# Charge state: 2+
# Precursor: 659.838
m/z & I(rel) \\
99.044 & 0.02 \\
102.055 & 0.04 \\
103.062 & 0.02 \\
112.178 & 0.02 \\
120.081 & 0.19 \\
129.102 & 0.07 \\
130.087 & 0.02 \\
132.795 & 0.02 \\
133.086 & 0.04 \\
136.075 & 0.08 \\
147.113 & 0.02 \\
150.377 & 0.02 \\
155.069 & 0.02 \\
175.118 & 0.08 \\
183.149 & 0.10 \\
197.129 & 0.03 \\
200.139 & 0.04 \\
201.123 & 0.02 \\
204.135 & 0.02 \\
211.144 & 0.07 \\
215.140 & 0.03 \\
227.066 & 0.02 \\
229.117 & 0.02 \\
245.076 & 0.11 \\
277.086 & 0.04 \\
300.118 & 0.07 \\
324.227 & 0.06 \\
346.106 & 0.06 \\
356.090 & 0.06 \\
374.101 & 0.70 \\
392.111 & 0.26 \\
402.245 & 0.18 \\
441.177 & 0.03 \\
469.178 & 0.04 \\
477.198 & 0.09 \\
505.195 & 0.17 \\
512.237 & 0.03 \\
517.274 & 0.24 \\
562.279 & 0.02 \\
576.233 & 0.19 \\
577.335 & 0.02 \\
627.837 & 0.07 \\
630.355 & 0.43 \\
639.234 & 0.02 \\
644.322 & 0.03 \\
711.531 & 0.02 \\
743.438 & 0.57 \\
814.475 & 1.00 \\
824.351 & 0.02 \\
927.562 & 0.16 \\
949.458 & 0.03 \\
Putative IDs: {"[+27.9949]-SEM[+15.9949]IAILDNLR": "80%", "S[+27.9949]EM[+15.9949]IAILDNLR": "10%"}
Observed mass: 1317.661 Da
Explained peaks (first sequence): 102.06 immonium E | 175.12 y1 | 201.12 LD-28 internal | 227.07 b2-18 | 229.12 LD internal | 245.08 b2 | 277.09 EM[+15.9949] internal | 374.10 b3-18 | 392.11 b3 | 402.25 y3 | 477.20 a4 | 505.20 b4 | 512.24 b5-64 | 517.27 y4 | 576.23 b5 | 627.84 precursor-64(2+) | 630.36 y5 | 743.44 y6 | 814.48 y7 | 927.56 y8

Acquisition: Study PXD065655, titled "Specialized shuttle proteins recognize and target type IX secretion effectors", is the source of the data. Derived from Flavobacterium johnsoniae. Conditions of this sample: strain: CJ1827 (streptomycin-resistant derivative of ATCC 17061); material: cell lysate; medium: Casitone Yeast Extract (CYE); extract: anti-GFP co-immunoprecipitation after DSSO cross-linking. Proteins were digested with trypsin. Spectra from Q Exactive Plus. Note that fragments of known charge are reported as if singly charged.